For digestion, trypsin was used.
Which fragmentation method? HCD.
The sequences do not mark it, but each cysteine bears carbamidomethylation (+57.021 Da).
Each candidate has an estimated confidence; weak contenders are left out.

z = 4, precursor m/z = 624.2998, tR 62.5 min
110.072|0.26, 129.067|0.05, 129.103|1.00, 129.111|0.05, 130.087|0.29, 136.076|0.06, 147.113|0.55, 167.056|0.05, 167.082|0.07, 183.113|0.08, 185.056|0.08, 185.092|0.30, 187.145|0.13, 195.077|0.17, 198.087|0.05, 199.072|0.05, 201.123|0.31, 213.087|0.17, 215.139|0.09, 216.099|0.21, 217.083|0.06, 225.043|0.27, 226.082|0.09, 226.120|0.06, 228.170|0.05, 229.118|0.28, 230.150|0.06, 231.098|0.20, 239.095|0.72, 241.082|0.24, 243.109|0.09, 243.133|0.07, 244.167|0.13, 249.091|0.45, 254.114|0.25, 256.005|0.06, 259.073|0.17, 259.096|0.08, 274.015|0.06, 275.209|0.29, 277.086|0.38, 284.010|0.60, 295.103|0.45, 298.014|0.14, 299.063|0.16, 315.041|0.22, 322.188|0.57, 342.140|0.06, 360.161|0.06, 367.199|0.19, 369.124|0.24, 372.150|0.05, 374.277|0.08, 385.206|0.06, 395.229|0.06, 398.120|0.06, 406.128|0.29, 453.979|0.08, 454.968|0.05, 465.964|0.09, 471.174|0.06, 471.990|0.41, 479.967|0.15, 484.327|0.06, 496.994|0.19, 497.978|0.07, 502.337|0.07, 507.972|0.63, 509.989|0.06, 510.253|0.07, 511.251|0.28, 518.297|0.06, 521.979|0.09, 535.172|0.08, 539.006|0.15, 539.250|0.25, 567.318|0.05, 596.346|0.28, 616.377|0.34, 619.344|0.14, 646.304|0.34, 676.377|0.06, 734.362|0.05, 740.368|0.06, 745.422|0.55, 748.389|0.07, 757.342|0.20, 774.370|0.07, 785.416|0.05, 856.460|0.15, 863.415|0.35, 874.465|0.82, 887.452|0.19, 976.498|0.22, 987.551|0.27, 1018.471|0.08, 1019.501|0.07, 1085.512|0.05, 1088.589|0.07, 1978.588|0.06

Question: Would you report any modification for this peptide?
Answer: Yes, the peptide is modified: oxidation on M1.

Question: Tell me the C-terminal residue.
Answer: Lysine, symbol K.

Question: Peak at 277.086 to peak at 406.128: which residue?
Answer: The spacing of 129.042 matches glutamate (E), whose residue mass is 129.043.

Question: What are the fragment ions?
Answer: 147.113 [y1] | 275.209 [y2] | 374.277 [y3] | 502.337 [y4] | 616.377 [y5] | 745.422 [y6] | 874.465 [y7] | 987.551 [y8] | 1088.589 [y9] | 277.086 [b2] | 406.128 [b3] | 535.172 [b4] | 129.103 [y1-H2O] | 130.087 [y1-NH3] | 484.327 [y4-H2O] | 856.460 [y7-H2O] | 213.087 [b2-CH4SO] | 259.073 [b2-H2O] | 471.174 [b4-CH4SO] | 249.091 [a2] | 372.150 [int(ENQ)]

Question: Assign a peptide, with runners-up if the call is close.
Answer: {"M(ox)EEESQSQGRDLTLEENQVKK": "near certain, 99%"}